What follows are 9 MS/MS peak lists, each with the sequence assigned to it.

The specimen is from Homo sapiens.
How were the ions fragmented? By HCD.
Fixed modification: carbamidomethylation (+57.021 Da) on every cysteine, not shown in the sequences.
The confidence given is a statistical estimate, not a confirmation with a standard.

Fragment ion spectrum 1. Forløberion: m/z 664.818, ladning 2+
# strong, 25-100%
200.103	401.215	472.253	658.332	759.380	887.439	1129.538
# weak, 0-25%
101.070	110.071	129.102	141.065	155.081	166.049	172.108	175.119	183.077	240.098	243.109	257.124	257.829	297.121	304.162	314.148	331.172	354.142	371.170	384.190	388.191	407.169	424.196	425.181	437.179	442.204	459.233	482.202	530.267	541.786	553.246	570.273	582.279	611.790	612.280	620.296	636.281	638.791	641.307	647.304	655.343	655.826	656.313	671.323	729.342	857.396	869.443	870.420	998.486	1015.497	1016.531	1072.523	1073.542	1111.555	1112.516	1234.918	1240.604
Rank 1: AQGGQQTWAPER
Match confidence: 99%
Modified residues: none
Formula: C56H85N19O19
Calculated mass: 1327.6269 Da
Annotation:
175.119: y1
304.162: y2
401.215: y3
472.253: y4
658.332: y5
759.380: y6
887.439: y7
1015.497: y8
1072.523: y9
1129.538: y10
200.103: b2
257.124: b3
314.148: b4
442.204: b5
857.396: b8
384.190: y3-NH3
641.307: y5-NH3
870.420: y7-NH3
1112.516: y10-NH3
620.296: y11-H2O++
183.077: b2-NH3
240.098: b3-NH3
297.121: b4-NH3
424.196: b5-H2O
425.181: b5-NH3
172.108: a2
656.313: p-NH3++
243.109: QGG internal
371.170: QGGQ internal
101.070: imm. Q

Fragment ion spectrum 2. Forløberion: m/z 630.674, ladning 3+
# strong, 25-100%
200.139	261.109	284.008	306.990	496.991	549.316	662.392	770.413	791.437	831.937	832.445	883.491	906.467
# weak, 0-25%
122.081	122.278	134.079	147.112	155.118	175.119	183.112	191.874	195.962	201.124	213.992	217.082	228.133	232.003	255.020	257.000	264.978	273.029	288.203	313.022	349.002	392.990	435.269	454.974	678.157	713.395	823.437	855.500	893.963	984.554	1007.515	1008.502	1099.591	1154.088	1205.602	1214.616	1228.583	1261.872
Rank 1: (ac)-LQAKADTLTDEINFLR
Match confidence: 90%
Modified residues: acetylation on the N-terminus
Formula: C83H136N22O28
Calculated mass: 1888.9894 Da
Annotation:
175.119: y1
288.203: y2
435.269: y3
549.316: y4
662.392: y5
791.437: y6
906.467: y7
1007.515: y8
770.413: b7
883.491: b8
984.554: b9
1228.583: b11

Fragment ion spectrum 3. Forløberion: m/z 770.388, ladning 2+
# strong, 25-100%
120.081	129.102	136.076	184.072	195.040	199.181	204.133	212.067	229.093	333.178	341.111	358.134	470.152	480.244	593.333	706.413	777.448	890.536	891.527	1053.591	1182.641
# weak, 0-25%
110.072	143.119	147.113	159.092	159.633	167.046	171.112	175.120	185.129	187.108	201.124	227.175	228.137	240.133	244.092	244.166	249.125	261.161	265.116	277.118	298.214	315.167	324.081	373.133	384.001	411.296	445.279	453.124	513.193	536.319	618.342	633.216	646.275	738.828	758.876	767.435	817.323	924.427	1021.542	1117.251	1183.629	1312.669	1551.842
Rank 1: NNEEYLALIFEKG
Match confidence: 99%
Modified residues: none
Formula: C70H106N16O23
Calculated mass: 1538.7617 Da
Annotation:
204.133: y2
333.178: y3
480.244: y4
593.333: y5
706.413: y6
777.448: y7
890.536: y8
1053.591: y9
1182.641: y10
229.093: b2
358.134: b3
187.108: y2-NH3
315.167: y3-H2O
212.067: b2-NH3
341.111: b3-NH3
470.152: b4-NH3
633.216: b5-NH3
817.323: b7-NH3
185.129: LA internal
199.181: LI-CO internal
227.175: LI internal
244.092: NE internal
249.125: FE-CO internal
261.161: IF internal
277.118: FE internal
298.214: LAL internal
373.133: NEE internal
411.296: LALI internal
445.279: ALIF internal
120.081: imm. F
136.076: imm. Y

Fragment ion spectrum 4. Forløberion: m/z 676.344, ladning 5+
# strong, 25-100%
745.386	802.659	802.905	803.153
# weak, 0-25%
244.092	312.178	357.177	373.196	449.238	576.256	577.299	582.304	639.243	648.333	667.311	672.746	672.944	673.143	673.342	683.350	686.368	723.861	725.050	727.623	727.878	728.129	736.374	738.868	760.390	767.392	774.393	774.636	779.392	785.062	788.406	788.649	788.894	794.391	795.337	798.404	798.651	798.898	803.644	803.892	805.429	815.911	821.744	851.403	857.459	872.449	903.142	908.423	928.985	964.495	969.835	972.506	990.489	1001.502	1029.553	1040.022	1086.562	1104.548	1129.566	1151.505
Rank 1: GLGGGEGGSHGVIQDLSILHQHVQQQPAQHHR
Match confidence: 99%
Modified residues: none
Formula: C143H225N51O45
Calculated mass: 3376.6886 Da
Annotation:
312.178: y2
449.238: y3
577.299: y4
648.333: y5
745.386: y6
373.196: y6++
1001.502: y8
1129.566: y9
683.350: y11++
815.911: y13++
872.449: y14++
928.985: y15++
972.506: y16++
686.368: y17+++
1086.562: y18++
767.392: y19+++
969.835: y26+++
738.868: y12-NH3++
672.746: p-H2O^5
672.944: p-NH3^5
244.092: GGE internal
357.177: IQD internal
673.143: p-NH3^5 isotope
673.342: p-NH3^5 2nd isotope

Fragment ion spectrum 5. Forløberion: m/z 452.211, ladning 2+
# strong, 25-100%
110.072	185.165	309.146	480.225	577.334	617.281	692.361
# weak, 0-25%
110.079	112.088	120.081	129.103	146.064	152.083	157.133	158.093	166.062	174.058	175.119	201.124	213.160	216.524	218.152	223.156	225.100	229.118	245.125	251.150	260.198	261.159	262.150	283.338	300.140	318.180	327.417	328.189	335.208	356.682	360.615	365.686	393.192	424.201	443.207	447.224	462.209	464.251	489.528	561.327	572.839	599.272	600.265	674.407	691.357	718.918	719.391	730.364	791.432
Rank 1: (ac)-MLHSMSR
Match confidence: 99%
Modified residues: acetylation on the N-terminus
Formula: C36H62N12O11S2
Calculated mass: 902.4102 Da
Annotation:
175.119: y1
262.150: y2
393.192: y3
480.225: y4
617.281: y5
309.146: y5++
730.364: y6
365.686: y6++
174.058: b1
424.201: b3
158.093: y1-NH3
245.125: y2-NH3
462.209: y4-H2O
599.272: y5-H2O
300.140: y5-H2O++
356.682: y6-H2O++
146.064: a1
443.207: p-H2O++
223.156: LH-CO internal
225.100: HS internal
251.150: LH internal
110.072: imm. H
112.088: imm. R-NH3

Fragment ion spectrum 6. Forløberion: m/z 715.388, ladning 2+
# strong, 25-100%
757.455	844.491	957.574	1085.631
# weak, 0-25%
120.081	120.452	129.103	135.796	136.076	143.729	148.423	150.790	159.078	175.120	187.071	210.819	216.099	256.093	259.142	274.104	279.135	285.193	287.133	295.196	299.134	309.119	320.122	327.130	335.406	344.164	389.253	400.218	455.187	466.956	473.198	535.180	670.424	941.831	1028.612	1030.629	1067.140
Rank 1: GESAGAISSPALTLR
Match confidence: 99%
Modified residues: none
Formula: C60H104N18O22
Calculated mass: 1428.7573 Da
Annotation:
175.120: y1
389.253: y3
670.424: y6
757.455: y7
844.491: y8
957.574: y9
1028.612: y10
1085.631: y11
187.071: b2
274.104: b3
473.198: b6
256.093: b3-H2O
327.130: b4-H2O
455.187: b6-H2O
159.078: a2
216.099: SAG internal
287.133: SAGA internal

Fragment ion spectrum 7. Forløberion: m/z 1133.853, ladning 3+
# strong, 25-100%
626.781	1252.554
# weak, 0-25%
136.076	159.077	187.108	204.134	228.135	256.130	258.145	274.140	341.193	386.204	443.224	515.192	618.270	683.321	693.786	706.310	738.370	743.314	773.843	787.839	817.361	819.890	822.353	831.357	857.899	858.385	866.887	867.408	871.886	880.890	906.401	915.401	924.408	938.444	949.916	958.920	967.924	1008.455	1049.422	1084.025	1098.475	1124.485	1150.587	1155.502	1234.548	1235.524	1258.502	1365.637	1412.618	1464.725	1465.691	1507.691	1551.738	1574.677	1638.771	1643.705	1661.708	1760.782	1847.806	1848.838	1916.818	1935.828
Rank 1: (carb)-VQGPPERDLCGCYSVSSVLPGCAEPWNHGK
Match confidence: 90%
Modified residues: carbamylation on the N-terminus
Formula: C144H219N43O47S3
Calculated mass: 3398.5231 Da
Annotation:
204.134: y2
341.193: y3
738.370: y6
867.408: y7
938.444: y8
1098.475: y9
1155.502: y10
1365.637: y12
683.321: y12++
1551.738: y14
1638.771: y15
819.890: y15++
1412.618: b12
1935.828: b17
187.108: y2-NH3
618.270: b11-NH3++
256.130: SVS-H2O internal
274.140: SVS internal
515.192: PGCAE internal
136.076: imm. Y

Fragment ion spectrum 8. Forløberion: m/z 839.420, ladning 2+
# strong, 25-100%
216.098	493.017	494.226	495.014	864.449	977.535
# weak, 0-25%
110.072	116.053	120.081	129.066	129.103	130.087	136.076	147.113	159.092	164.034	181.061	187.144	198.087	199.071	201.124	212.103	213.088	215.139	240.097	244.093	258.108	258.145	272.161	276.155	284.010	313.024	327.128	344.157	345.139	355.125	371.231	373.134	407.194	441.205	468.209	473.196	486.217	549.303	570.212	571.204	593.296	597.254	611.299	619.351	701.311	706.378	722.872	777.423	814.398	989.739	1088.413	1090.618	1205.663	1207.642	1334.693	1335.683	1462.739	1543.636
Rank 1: SQQQ(deam)DLLSALVSMEK
Match confidence: 90%
Alternatives: SQQ(deam)QDLLSALVSMEK, probability 5%
The site of the modification is ambiguous.
Modified residues: deamidation on Q4
Formula: C70H120N18O27S
Calculated mass: 1676.8291 Da
Annotation for the leading candidate:
147.113: y1
276.155: y2
407.194: y3
494.226: y4
593.296: y5
706.378: y6
777.423: y7
864.449: y8
977.535: y9
1090.618: y10
1205.663: y11
1334.693: y12
1462.739: y13
216.098: b2
344.157: b3
473.196: b4
701.311: b6
814.398: b7
129.103: y1-H2O
130.087: y1-NH3
258.145: y2-H2O
722.872: y13-H2O++
198.087: b2-H2O
199.071: b2-NH3
327.128: b3-NH3
570.212: b5-H2O
571.204: b5-NH3
201.124: LS internal
258.108: QQ(deam) internal
272.161: LSA internal
371.231: SALV internal
373.134: QQ(deam)D internal
486.217: QQ(deam)DL internal

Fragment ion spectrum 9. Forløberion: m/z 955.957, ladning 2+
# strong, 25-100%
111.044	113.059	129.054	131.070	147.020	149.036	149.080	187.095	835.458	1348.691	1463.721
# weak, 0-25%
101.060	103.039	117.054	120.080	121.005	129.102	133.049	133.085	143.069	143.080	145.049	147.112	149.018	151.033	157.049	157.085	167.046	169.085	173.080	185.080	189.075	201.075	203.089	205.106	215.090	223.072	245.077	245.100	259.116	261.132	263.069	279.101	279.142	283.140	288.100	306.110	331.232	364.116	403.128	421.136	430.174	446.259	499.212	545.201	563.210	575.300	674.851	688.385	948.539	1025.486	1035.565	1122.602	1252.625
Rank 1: AAGTM(ox)DPESSIFIEDAIK
Match confidence: 99%
Modified residues: oxidation on M5
Formula: C82H131N19O31S
Calculated mass: 1909.8979 Da
Annotation:
147.112: y1
331.232: y3
446.259: y4
575.300: y5
688.385: y6
835.458: y7
948.539: y8
1035.565: y9
1122.602: y10
1348.691: y12
674.851: y12++
1463.721: y13
143.080: b2
563.210: b6
129.102: y1-H2O
283.140: b4-H2O
430.174: b5-H2O
499.212: b6-CH4SO
545.201: b6-H2O
288.100: GTM(ox)-H2O internal
306.110: GTM(ox) internal
364.116: TM(ox)D internal
421.136: GTM(ox)D internal
120.080: imm. F